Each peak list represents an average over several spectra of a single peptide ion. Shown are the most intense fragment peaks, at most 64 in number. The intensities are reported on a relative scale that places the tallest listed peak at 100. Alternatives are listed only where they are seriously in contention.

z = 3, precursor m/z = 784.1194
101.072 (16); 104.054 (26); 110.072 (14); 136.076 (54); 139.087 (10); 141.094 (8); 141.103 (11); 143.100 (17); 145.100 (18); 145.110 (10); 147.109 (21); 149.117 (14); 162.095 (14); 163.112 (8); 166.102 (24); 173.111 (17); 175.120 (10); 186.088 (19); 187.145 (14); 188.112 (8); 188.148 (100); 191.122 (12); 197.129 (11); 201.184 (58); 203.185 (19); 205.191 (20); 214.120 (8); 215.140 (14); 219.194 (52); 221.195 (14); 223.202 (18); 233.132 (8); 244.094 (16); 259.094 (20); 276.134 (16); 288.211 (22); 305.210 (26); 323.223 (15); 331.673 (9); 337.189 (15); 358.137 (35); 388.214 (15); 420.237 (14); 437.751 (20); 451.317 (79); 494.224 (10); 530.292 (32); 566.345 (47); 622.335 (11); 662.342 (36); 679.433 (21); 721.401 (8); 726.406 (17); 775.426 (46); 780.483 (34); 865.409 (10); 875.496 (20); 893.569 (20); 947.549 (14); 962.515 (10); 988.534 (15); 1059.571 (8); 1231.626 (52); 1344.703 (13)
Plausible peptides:
- [+304.2054]-DNQLVNAGDLLLTIDK[+304.2054] | secure
Theoretical neutral mass: 2349.3365 Da
Marked peaks:
y(1) 451.317
y(2) 566.345
y(3) 679.433
y(4) 780.483
y(5) 893.569
b(1) 420.237
b(3) 662.342
b(4) 775.426
b(6) 988.534
b(7) 1059.571
b(9) 1231.626
b(10) 1344.703
int AGD 244.094
int NAGD 358.137
imm Q 101.072
whole tag 305.210

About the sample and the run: In terms of species, the sample is from Escherichia coli. Fragmentation used: HCD.